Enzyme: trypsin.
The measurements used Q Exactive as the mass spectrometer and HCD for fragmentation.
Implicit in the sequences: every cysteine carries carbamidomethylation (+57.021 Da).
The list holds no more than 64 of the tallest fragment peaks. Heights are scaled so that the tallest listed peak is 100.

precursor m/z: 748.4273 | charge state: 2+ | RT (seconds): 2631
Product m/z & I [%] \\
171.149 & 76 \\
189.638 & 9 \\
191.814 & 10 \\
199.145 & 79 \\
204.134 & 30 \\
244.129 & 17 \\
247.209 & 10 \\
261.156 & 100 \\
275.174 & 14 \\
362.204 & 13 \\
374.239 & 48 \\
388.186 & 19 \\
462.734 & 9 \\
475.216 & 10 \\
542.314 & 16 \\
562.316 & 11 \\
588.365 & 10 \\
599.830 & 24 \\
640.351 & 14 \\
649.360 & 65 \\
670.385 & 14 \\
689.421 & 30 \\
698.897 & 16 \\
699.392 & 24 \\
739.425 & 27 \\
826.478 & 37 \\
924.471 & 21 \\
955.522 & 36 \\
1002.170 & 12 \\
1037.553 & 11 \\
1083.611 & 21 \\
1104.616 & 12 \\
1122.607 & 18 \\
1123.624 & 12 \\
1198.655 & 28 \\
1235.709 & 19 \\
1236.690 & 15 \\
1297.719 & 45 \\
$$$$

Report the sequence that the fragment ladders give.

The neutral mass is 1494.840 Da for the 2+ precursor at m/z 748.4273.

y series, read from the C-terminus, beginning at water plus a proton (19.018):
y2 204.134: +185.116 = a gap (could be G + K, in either order)
y3 261.156: +57.022 = G
y4 374.239: +113.083 = L/I
y6 588.365: +214.126 = a gap (could be L/I + T, in either order)
y7 689.421: +101.056 = T
y8 826.478: +137.057 = H
y9 955.522: +129.044 = E
y10 1083.611: +128.089 = K
y11 1198.655: +115.044 = D
y12 1297.719: +99.064 = V
MH+ minus the last y ion: 198.13 = maybe V + V

With a proton (1.007) as the starting point, the b ladder from the N-terminus reads:
b2 199.145: +198.138 = maybe V + V
b? 670.385: +471.240 = an unassigned stretch
b? 1122.607: +452.222 = an unassigned stretch
b? 1235.709: +113.102 = L/I
(MH+ - H2O) less the final b ion: 242.13 = a gap (could be E + L/I, or K + N, in either order)

Together the steps give [gap 198.138]VDKEHT[gap 214.126]LG[gap 185.116], with each open stretch written as its mass. Each L may be isoleucine.

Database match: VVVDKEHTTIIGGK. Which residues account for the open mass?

198.138: VV, 198.137 by calculation
214.126: TI, 214.132 by calculation
185.116: GK, 185.116 by calculation
Peptide mass: 1494.841 Da (calculated).

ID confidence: 99%
Peak annotations:
| m/z | ion |
|---|---|
| 171.149 | a2 |
| 199.145 | b2 |
| 204.134 | y2 |
| 244.129 | y3-NH3 |
| 261.156 | y3 |
| 374.239 | y4 |
| 542.314 | y10++ |
| 588.365 | y6 |
| 599.830 | y11++ |
| 640.351 | y12-H2O++ |
| 649.360 | y12++ |
| 670.385 | b6 |
| 689.421 | y7 |
| 698.897 | y13++ |
| 699.392 | y13++ iso1 |
| 739.425 | p-H2O++ |
| 826.478 | y8 |
| 955.522 | y9 |
| 1083.611 | y10 |
| 1104.616 | b10-H2O |
| 1122.607 | b10 |
| 1198.655 | y11 |
| 1235.709 | b11 |
| 1297.719 | y12 |